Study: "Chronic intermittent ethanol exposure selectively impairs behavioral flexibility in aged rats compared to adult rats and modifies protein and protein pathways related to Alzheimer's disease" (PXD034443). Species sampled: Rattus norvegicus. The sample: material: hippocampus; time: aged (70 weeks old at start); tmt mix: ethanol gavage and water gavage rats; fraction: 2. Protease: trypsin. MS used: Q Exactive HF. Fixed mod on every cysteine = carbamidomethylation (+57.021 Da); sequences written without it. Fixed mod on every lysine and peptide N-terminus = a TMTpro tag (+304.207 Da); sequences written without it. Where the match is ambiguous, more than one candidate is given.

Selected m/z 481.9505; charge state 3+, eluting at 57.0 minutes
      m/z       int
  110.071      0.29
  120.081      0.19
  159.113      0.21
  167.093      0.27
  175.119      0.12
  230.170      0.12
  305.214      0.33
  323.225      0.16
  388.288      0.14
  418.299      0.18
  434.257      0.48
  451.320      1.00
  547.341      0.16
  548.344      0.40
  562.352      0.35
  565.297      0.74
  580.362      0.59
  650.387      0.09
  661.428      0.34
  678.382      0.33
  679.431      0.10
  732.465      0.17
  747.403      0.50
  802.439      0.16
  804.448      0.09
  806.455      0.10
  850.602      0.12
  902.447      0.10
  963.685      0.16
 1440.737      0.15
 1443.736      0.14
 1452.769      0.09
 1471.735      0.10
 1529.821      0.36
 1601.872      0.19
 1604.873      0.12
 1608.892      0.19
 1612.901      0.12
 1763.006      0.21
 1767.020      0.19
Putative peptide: EMLSVEK
Chance of being right: 99%
Formula: C51[13C]14H112N10[15N]4O19S | Mass error: -0.2 ppm | Bond coverage: 6 of 6 | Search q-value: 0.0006 | Neutral mass: 1442.830 Da | Residues whose order the peaks leave open: none
Peak labels: cleaved tag 305.214, b1 434.257, y1 451.320, y2-H2O 562.352, b2 565.297, y2 580.362, a3 650.387, b3 678.382, y3 679.431, b4-H2O 747.403